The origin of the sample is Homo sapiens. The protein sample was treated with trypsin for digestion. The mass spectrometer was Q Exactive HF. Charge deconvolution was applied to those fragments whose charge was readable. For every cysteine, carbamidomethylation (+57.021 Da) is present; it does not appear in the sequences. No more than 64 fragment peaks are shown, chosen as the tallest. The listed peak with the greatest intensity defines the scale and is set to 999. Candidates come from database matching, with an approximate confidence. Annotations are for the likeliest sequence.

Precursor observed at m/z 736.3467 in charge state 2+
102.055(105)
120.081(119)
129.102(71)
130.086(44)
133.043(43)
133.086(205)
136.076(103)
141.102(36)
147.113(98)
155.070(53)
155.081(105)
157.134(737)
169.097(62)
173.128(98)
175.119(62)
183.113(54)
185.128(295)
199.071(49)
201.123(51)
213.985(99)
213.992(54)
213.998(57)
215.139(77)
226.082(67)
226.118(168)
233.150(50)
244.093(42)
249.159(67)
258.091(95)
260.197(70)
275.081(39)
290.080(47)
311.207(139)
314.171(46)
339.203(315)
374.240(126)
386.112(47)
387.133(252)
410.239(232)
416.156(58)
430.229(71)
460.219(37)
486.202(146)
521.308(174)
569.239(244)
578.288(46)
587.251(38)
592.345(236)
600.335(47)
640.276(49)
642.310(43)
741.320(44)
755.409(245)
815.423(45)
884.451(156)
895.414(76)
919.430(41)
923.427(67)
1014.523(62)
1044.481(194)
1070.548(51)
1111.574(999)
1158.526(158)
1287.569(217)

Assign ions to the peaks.
147.113 = y1 +K; 260.197 = y2 +L; 374.240 = y3 +N; 521.308 = y4 +F; 592.345 = y5 +A; 755.409 = y6 +Y; 884.451 = y7 +E; 1044.481 = y8 +C; 1158.526 = y9 +N; 1287.569 = y10 +E; 185.128 = b2 +AI; 314.171 = b3 +E; 129.102 = y1-18; 130.086 = y1-17; 157.134 = a2; 102.055 = Imm-E; 120.081 = Imm-F; 133.043 = Imm-C(cam); 136.076 = Imm-Y

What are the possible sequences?
AIENCEYAFNLK (0.99)

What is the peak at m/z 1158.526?
Ion: y9. m/z: 1158.526. Corresponds to the last 9 residues (NCEYAFNLK), charge 1+.